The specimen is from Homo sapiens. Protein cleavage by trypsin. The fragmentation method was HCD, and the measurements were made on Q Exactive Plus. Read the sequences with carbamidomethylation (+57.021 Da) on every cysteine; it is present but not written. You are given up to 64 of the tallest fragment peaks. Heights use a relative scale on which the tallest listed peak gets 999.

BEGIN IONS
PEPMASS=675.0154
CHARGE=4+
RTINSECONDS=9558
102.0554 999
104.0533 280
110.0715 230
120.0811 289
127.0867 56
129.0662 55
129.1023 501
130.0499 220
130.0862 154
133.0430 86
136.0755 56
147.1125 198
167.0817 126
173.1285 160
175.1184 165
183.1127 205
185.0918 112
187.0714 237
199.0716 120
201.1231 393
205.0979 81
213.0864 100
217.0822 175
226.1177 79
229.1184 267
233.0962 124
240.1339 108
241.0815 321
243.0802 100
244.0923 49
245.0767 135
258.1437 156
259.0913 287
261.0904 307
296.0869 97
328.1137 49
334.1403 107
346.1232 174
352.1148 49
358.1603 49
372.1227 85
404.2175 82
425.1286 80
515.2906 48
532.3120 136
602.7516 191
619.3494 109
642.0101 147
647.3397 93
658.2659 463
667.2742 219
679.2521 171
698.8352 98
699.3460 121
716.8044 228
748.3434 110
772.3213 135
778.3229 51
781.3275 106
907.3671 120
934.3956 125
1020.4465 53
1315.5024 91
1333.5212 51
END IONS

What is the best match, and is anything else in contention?
FGESEEVEMEVES(ph)DEEDDKQEK [near certain, 99%]

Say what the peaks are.
- immonium E, 102.0554
- y1-H2O, 129.1023
- immonium F, 120.0811
- immonium M, 104.0533
- y12-H3PO4++, 716.8044
- y11-H3PO4++, 667.2742
- y1, 147.1125
- y10-H3PO4++, 602.7516
- ESE internal, 346.1232
- b6, 679.2521
- y2-H2O, 258.1437
- y1-NH3, 130.0862
- y4, 532.3120
- b8, 907.3671
- b3, 334.1403
- y13-H3PO4++, 781.3275
- y5, 647.3397
- y3, 404.2175
- b2, 205.0979
- y8, 1020.4465
- b7, 778.3229
- y11-H3PO4, 1333.5212
- ESE-H2O internal, 328.1137
- EEV internal, 358.1603
- y4-NH3, 515.2906

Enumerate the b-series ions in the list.
b2, b3, b6, b7 and b8.

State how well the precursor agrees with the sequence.
From the calculated m/z, 675.0125, an error of +4.3 ppm follows.

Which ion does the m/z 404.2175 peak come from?
Peak m/z 404.2175 -> y3: the last 3 residues (QEK), charge 1+.

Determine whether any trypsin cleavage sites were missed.
1 altogether: after K19.